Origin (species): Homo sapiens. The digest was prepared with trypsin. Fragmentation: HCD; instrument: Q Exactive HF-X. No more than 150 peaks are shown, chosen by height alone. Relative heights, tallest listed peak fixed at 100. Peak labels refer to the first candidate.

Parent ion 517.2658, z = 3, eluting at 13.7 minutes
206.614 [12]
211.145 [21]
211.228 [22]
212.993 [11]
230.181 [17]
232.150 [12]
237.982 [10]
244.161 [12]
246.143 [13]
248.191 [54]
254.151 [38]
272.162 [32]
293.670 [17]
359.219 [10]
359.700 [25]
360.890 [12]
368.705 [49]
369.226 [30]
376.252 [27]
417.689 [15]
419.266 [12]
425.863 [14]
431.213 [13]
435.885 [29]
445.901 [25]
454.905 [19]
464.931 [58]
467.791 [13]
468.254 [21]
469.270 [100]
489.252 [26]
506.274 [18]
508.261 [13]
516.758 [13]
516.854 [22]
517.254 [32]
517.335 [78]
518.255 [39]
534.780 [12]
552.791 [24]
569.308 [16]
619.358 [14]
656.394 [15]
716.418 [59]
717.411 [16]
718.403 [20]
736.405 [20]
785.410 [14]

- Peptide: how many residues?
  12 residues in total.

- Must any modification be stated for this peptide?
  Yes, the peptide is modified: a heavy SILAC label on R1, phosphorylation on S2, a SILAC label on K5 and a SILAC label on K12.

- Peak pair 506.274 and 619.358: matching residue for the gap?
  The distance between the peaks is 113.084, which fits the residue mass of leucine or isoleucine (L/I), 113.084.

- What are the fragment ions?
  y2-H2O at 230.18 | b2-H3PO4 at 232.15 | y2 at 248.19 | y3-H2O at 359.22 | b6-H3PO4++ at 368.71 | b6++ at 417.69 | b4-H3PO4 at 489.25 | y4 at 506.27 | y5 at 619.36

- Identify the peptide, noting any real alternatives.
  R[Label:13C(6)]S[Phospho]EQK[Label:2H(4)]DPLEEPK[Label:2H(4)]
Reliability: very strong

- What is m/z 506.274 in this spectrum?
  Assignment for m/z 506.274: y4, i.e. the last 4 residues (EEPK), charge 1+.

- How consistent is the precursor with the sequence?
  From the calculated m/z, 517.2650, an error of +1.5 ppm follows.

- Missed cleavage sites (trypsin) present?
  None.